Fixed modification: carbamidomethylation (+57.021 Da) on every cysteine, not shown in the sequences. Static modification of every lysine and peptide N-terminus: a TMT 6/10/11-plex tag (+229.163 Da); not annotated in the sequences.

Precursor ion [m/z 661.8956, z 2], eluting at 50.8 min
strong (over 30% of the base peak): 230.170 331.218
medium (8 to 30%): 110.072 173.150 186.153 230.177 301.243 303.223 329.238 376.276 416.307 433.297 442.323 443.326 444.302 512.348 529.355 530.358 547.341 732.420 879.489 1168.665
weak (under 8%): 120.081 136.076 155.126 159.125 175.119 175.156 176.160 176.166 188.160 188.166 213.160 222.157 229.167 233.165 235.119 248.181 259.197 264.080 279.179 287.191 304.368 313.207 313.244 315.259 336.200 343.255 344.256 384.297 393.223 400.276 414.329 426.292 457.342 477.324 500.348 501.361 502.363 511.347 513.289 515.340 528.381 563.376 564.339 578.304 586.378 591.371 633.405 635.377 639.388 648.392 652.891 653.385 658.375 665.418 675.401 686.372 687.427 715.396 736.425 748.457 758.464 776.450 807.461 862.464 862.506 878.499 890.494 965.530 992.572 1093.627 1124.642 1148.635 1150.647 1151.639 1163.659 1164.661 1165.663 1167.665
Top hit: TLFGQNGK (almost certain, 99%)
Molecular formula: C54[13C]8H101N13[15N]2O16
Monoisotopic mass: 1321.7760 Da
Precursor error: +0.5 ppm
Backbone bonds with an ion: 7 of 7
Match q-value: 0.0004
Protein match: Nuclear pore complex protein Nup88 (NUP88, Q99567)
Protein positions: 252-259
Species: Homo sapiens
Annotation:
376.276: y1+
433.297: y2+
547.341: y3+
675.401: y4+
732.420: y5+
879.489: y6+
992.572: y7+
331.218: b1+
444.302: b2+
591.371: b3+
648.392: b4+
776.450: b5+
890.494: b6+
658.375: y4-NH3+
715.396: y5-NH3+
862.464: y6-NH3+
426.292: b2-H2O+
303.223: a1+
416.307: a2+
563.376: a3+
748.457: a5+
652.891: precursor-H2O++
653.385: precursor-NH3++
120.081: imm. F
230.170: cleaved tag

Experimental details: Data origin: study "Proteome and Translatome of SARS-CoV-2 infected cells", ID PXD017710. The sample analysed here came from Homo sapiens. The sample: run type: fraction series; material: cells; fraction: 7. The protease used was trypsin. The spectra come from Q Exactive HF, and fragmentation was by HCD.